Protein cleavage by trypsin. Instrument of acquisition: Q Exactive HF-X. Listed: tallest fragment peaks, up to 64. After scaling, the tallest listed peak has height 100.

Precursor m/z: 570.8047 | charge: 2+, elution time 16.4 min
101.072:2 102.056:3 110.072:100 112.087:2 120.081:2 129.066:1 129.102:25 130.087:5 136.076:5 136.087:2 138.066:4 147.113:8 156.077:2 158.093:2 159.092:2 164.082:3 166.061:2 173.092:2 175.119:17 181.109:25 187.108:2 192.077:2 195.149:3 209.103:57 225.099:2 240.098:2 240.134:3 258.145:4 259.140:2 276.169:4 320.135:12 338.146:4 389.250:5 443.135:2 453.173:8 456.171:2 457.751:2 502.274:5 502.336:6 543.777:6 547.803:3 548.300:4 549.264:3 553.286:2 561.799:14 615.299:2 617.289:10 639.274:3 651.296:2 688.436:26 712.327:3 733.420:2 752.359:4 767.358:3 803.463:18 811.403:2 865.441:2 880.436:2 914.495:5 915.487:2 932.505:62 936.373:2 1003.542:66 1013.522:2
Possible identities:
1) HAEDK(+58.01)LITR	75%
Measured neutral mass: 1139.595 Da
Fragment matches: 175.12 y1, 276.17 y2, 389.25 y3, 502.34 y4, 688.44 y5, 803.46 y6, 932.51 y7, 1003.54 y8, 502.27 y8++, 209.10 b2, 338.15 b3, 453.17 b4, 639.27 b5, 752.36 b6, 865.44 b7, 158.09 y1-NH3, 259.14 y2-NH3, 914.50 y7-H2O, 915.49 y7-NH3, 457.75 y7-H2O++, 181.11 a2, 561.80 precursor-H2O++, 102.06 immonium E, 110.07 immonium H, 112.09 immonium R-NH3